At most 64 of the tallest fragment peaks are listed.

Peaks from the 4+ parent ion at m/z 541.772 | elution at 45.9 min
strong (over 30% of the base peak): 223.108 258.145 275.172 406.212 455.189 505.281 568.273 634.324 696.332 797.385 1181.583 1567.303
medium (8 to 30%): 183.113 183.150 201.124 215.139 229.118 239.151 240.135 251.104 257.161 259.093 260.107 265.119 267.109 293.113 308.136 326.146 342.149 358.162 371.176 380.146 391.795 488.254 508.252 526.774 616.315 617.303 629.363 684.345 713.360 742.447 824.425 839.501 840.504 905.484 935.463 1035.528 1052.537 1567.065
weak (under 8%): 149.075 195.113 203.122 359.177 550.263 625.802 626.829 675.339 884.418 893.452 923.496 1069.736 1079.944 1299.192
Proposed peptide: TSHEIQKVEEVSYEVMQK [99%]
Modified residues: none | Chemical formula: C93H150N24O33S | Bond coverage: 14 of 17 | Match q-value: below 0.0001
Annotated peaks: y2 = 275.172 | y3 = 406.212 | y4 = 505.281 | y5 = 634.324 | y6 = 797.385 | y7 = 884.418 | b3 = 326.146 | b4 = 455.189 | b5 = 568.273 | b6 = 696.332 | b7 = 824.425 | b8 = 923.496 | b9 = 1052.537 | b9^2+ = 526.774 | b10 = 1181.583 | b12^2+ = 684.345 | y2-18 = 257.161 | y2-17 = 258.145 | y4-17 = 488.254 | y5-18 = 616.315 | y5-17 = 617.303 | b3-18 = 308.136 | b5-18 = 550.263 | b8-18 = 905.484 | b12-18^2+ = 675.339 | internal VE-28 = 201.124 | internal SY-28 = 223.108 | internal VE = 229.118 | internal SY = 251.104 | internal EE = 259.093 | internal MQ = 260.107 | internal YE-28 = 265.119 | internal HE = 267.109 | internal YE = 293.113 | internal VEE = 358.162 | internal VMQ = 359.177 | internal SYE = 380.146 | internal HEIQ = 508.252

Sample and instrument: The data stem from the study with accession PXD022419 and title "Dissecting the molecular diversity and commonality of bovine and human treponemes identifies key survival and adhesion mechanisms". Conditions of this sample: organism: Treponema phagedenis; material: cell pellet. Digest: trypsin. The measurements were made on Q Exactive.